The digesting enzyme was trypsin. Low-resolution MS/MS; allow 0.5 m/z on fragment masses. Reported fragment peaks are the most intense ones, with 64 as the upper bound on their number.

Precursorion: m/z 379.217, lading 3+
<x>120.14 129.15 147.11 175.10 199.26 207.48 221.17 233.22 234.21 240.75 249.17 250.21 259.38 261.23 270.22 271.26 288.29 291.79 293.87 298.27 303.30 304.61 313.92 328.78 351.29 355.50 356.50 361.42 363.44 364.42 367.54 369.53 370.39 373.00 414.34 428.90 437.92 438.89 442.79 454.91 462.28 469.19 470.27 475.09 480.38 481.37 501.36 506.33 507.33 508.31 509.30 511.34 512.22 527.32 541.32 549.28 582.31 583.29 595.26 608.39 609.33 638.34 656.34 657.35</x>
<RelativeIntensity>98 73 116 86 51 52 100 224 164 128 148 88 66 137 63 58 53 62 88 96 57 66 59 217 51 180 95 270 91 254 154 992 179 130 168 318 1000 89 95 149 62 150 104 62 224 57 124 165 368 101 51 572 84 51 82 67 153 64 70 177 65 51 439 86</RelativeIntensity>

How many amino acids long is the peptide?
It has 10 residues.

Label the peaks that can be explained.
{"y1 +K": 147.11, "y4 +VFS": 480.38, "y5 +D": 595.26, "y5++": 298.27, "b3 +KLI": 355.50, "b5 +DA": 541.32, "b6 +D": 656.34, "b6++": 328.78, "y1-H2O": 129.15, "y4-H2O": 462.28, "b7-H2O++": 369.53, "immonium F": 120.14, "y4 iso1": 481.37, "b6 iso1": 657.35}

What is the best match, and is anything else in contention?
KLIDADVFSK 99%

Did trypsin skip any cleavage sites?
No cut occurred after K1, so the count is 1.

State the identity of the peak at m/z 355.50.
m/z 355.50 is due to b3, that is, the first 3 residues (KLI), charge 1+.

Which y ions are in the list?
y1, y4 and y5.

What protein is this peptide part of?
Copine-8 (CGI_10026413, K1RJI9), residues 26 to 35; the same sequence is also encoded elsewhere (other genes: 1).